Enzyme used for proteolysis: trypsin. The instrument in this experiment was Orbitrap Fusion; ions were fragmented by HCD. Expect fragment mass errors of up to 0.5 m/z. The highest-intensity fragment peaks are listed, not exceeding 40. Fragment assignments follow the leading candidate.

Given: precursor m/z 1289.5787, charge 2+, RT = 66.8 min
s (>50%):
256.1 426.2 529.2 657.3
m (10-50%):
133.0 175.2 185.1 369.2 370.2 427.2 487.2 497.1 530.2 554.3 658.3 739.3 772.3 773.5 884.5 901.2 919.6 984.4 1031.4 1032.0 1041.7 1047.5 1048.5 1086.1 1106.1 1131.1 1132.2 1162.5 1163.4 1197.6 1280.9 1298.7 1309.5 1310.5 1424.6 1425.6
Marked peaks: y1 175.2; b2 185.1; b3 256.1; b4 369.2; b4 isotope 370.2; b5 426.2; b5 isotope 427.2; b6 497.1; y5 529.2; y5 isotope 530.2; b7 554.3; y6 657.3; y6 isotope 658.3; b10 739.3; y7 772.3; y8 919.6; y19++ 984.4; y21++ 1041.7; y9 1047.5; y9 isotope 1048.5; y10 1162.5; y10 isotope 1163.4; y25++ 1197.6; y11 1309.5; y12 1424.6; y12 isotope 1425.6
Peptide call: [+42.0106]-AAALGAGGGAGAGDDDFDQFDKPGAER, probability 0.99
Precursor error: +2.3 ppm
Bond coverage: 17 of 26
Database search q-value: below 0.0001
Protein match: RNA-binding protein 33 (Rbm33, Q9CXK9)
Residues: 2-28